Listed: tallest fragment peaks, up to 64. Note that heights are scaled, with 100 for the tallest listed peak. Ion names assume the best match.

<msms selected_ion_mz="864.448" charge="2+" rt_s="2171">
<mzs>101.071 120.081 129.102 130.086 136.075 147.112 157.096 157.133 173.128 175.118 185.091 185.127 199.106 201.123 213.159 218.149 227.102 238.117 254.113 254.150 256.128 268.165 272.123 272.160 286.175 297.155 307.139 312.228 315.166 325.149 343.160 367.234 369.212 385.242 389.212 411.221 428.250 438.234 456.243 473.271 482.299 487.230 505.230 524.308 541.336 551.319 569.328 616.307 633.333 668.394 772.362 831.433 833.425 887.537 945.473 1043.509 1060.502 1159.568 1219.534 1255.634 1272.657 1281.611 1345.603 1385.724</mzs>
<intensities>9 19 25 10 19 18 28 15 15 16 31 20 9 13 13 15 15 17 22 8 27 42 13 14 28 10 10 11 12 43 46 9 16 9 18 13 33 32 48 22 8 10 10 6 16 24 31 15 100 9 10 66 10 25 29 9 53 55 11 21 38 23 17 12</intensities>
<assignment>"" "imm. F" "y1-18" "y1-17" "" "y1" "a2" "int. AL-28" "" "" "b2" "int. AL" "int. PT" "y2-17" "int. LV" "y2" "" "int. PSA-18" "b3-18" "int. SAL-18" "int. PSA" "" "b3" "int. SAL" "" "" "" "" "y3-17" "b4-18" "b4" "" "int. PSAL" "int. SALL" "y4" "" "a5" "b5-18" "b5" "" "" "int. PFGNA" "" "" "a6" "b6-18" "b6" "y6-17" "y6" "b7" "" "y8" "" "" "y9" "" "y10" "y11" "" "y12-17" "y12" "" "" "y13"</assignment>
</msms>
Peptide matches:
#1 SPSALLVDNPTPFGNAK 99%
Calculated mass: 1726.8890 Da
Matched intensity: 75%
Protein: SH3 domain-binding protein 4 (SH3BP4, Q9P0V3)
Location: 42-58
Order taken from the database: S1-P2, P10-T11, P12-F13, G14-N15

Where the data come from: The specimen is from Homo sapiens. Chromosome-centric human proteome profiling (chromosomes 1, 8 and 20) of two hepatocellular carcinoma cell lines, MHCC97H and HCCLM3. Each cell line lysate was digested, fractionated into 24 reversed-phase fractions and analysed in two technical replicates. Recorded for this sample: run type: fraction series; strain: HCCLM3; material: cells; health: hepatocellular carcinoma; method: Q Exactive, data-dependent LC-MS/MS. The fragmentation method was HCD.